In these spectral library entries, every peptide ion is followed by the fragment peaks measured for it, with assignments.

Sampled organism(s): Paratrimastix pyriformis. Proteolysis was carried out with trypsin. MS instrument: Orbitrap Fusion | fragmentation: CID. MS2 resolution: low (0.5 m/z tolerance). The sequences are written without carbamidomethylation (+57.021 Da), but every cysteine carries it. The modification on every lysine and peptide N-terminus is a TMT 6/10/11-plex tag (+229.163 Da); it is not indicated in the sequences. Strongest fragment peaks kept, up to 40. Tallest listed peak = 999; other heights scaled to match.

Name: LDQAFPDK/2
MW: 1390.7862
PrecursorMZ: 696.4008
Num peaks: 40
230.23 215
343.31 117 b1
376.26 909 y1
387.26 159
458.28 999 b2
459.18 148 b2 iso1
578.29 113
586.33 241 b3
588.32 778 y3
657.24 424 b4
663.47 280
664.41 563
673.55 96
675.39 137
678.17 92
679.30 89
684.17 273
686.45 90
687.25 246 p-H2O++
687.87 269
735.43 298 y4
776.41 160 a5
804.43 731 b5
806.49 250 y5
809.68 89
814.25 81
815.22 391
850.58 305
916.47 119 y6-H2O
917.62 287
934.74 390 y6
1016.61 758 b7
1017.51 181 b7 iso1
1049.44 162 y7
1162.82 88
1233.86 143
1234.86 348
1236.01 84
1236.84 138
1237.80 125
How sure: 0.99

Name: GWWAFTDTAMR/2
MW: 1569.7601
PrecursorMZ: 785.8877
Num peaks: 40
287.13 68 b1
289.12 45 y2-NH3
445.33 121 a2
473.21 167 b2
478.25 769 y4
479.16 46 y4 iso1
585.28 79
588.77 60
593.28 46 y5
613.53 132
631.34 52 a3
659.28 184 b3
687.48 58
694.29 55 y6
730.35 235 b4
743.11 96
744.10 367
763.92 228
764.93 111
767.98 54
776.83 197 p-H2O++
841.30 174 y7
851.29 57
852.32 101
853.51 116
877.46 233 b5
912.30 171 y8
978.52 81 b6
1075.63 47 b7-H2O
1093.64 999 b7
1098.56 250 y9
1099.57 79 y9 iso1
1194.65 55 b8
1247.67 51 b9-H2O
1265.69 153 b9
1284.74 103 y10
1341.87 115
1396.82 99 b10
1415.76 276
1416.74 155
How sure: 0.99